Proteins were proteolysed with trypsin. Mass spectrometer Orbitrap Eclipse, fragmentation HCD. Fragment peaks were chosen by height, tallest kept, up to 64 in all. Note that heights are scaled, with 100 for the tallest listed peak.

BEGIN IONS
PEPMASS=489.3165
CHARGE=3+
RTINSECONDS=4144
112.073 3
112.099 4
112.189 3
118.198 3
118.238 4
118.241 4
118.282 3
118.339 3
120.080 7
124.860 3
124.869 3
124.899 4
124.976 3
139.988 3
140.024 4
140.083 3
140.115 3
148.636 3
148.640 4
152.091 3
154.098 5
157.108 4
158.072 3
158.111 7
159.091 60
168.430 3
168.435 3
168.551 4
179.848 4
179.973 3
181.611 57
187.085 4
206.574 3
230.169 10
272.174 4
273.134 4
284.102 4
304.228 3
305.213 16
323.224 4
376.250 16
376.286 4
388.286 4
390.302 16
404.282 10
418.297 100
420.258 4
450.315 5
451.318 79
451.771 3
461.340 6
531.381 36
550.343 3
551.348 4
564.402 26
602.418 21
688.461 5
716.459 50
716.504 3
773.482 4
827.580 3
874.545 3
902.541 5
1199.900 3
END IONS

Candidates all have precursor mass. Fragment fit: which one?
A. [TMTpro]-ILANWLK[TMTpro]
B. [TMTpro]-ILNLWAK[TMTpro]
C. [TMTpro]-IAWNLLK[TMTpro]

Choose A, [TMTpro]-ILANWLK[TMTpro]. Counting the matched b and y ions gives 7 for A, 3 for B and 4 for C.

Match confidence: 98%
Annotated peaks:
b1	418.297
y1	451.318
W immonium	159.091
b4	716.459
b2	531.381
y2	564.402
b3	602.418
a1	390.302
tag ion	305.213
a4	688.461
b5	902.541
a5	874.545